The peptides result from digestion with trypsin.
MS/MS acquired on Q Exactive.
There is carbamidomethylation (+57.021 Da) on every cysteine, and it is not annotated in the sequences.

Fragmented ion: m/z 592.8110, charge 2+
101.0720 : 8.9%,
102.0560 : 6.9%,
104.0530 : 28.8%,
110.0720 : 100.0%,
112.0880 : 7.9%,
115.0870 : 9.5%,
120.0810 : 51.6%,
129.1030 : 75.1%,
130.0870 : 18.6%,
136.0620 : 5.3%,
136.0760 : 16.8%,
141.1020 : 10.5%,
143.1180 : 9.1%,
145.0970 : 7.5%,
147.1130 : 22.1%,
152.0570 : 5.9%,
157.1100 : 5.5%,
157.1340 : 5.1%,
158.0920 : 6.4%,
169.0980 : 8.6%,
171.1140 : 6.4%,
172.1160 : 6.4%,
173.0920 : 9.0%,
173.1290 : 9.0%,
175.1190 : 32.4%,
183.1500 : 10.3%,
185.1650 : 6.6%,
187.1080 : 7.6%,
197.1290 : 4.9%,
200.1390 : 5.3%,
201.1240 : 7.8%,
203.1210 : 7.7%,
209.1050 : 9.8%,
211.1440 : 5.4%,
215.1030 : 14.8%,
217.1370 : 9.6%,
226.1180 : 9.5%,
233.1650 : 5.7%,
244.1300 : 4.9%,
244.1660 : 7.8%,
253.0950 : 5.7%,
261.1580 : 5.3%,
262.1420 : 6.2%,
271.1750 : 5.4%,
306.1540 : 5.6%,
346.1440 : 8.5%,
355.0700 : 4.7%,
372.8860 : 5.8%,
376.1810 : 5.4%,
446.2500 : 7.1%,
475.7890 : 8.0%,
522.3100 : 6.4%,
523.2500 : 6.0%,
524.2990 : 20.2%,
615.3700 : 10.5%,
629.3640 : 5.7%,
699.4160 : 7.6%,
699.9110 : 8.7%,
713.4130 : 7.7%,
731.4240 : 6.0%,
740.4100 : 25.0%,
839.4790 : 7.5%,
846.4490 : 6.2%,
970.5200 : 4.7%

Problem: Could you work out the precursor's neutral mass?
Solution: Neutral mass: 1183.607 Da; formula: (m/z − 1.00728) × 2.

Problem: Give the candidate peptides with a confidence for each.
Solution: VDMVFASFIR, 0.99

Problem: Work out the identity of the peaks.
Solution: imm(M) (104.0530) | imm(R-NH3) (112.0880) | imm(F) (120.0810) | y1-H2O (157.1100) | y1-NH3 (158.0920) | y1 (175.1190) | a2 (187.1080) | b2 (215.1030) | y2-NH3 (271.1750) | b3 (346.1440) | y4 (522.3100) | y6 (740.4100) | y7 (839.4790) | y8 (970.5200)

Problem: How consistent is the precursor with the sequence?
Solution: The calculated m/z comes out at 592.8103, for an error of +1.2 ppm.

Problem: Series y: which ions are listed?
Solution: y1, y4, y6, y7 and y8.

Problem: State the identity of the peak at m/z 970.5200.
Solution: m/z 970.5200 represents y8, namely the last 8 residues (MVFASFIR), charge 1+.